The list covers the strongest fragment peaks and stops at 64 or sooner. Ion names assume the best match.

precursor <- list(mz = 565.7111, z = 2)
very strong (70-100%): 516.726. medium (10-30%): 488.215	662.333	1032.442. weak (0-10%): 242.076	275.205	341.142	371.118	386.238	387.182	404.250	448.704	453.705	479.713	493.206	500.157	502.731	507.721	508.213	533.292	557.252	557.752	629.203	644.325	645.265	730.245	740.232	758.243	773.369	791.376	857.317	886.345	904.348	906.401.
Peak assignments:
mz,ion
275.205,y2
404.250,y3
533.292,y4
662.333,y5
791.376,y6
906.401,y7
453.705,y7++
386.238,y3-H2O
644.325,y5-H2O
773.369,y6-H2O
387.182,y6-H2O++
488.215,y8-H3PO4++
242.076,b3-H3PO4
371.118,b4-H3PO4
500.157,b5-H3PO4
629.203,b6-H3PO4
758.243,b7-H3PO4
886.345,b8-H3PO4
516.726,parent-H3PO4++
Shortlist:
- GS(+79.97)DEEEEKK - 99%
Formula: C41H68N11O24P
Calculated monoisotopic mass: 1129.4176 Da
Error: -8.8 ppm
Matched intensity: 78%
Bond coverage: 6 of 8
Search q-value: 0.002
Specificity: one end was not made by the enzyme
Residues the ladder does not order: G1-S2

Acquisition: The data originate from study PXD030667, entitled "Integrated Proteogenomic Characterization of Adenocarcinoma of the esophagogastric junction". Sample origin: Homo sapiens. The proteins were cleaved with trypsin. Mass spectrometer used: autoflex.